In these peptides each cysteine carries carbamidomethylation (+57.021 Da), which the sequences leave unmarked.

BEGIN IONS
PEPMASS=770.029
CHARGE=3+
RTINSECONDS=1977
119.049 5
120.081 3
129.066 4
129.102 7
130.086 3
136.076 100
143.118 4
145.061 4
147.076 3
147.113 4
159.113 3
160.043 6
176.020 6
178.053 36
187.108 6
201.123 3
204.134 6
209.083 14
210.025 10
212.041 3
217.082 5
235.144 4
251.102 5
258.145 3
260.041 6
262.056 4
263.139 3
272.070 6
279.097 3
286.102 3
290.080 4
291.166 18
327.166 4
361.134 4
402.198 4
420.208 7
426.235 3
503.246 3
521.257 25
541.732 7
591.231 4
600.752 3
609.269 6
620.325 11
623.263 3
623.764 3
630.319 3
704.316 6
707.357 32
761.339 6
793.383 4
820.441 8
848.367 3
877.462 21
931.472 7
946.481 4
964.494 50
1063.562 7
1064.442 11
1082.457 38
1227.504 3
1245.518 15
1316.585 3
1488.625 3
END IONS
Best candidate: ECYRLGSTDYVSGISVTESGK [99%]
Modifications: only the fixed ones | Molecular formula: C97H154N26O37S | Calculated monoisotopic mass: 2307.0689 Da | Intensity explained: 76% | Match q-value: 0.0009 | Order not shown by the fragments: E1-C2, Y3-D9
Assignments: y1 at 147.113 | y2 at 204.134 | y3 at 291.166 | y4 at 420.208 | y5 at 521.257 | y6 at 620.325 | y7 at 707.357 | y8 at 820.441 | y9 at 877.462 | y10 at 964.494 | y11 at 1063.562 | b2 at 290.080 | b9 at 1082.457 | b9²⁺ at 541.732 | b10 at 1245.518 | b10²⁺ at 623.263 | y1-H2O at 129.102 | y1-NH3 at 130.086 | y2-NH3 at 187.108 | y4-H2O at 402.198 | y5-H2O at 503.246 | y10-H2O at 946.481 | b2-H2O at 272.070 | b4-H2O at 591.231 | b5-H2O at 704.316 | b6-H2O at 761.339 | b7-H2O at 848.367 | b9-H2O at 1064.442 | b10-H2O at 1227.504 | internal GS at 145.061 | internal IS at 201.123 | internal TD at 217.082 | internal YV-CO at 235.144 | internal DY-CO at 251.102 | internal LGS at 258.145 | internal YV at 263.139 | internal DY at 279.097 | internal GSTD at 361.134 | immonium Y at 136.076 | b10²⁺+i at 623.764

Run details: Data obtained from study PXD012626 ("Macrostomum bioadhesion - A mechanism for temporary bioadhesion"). The origin of the sample is Macrostomum lignano. Conditions of this sample: strain: DV1; material: adhesive footprints. Peptides were produced with trypsin as the protease. Note that the data were acquired on Q Exactive with HCD fragmentation.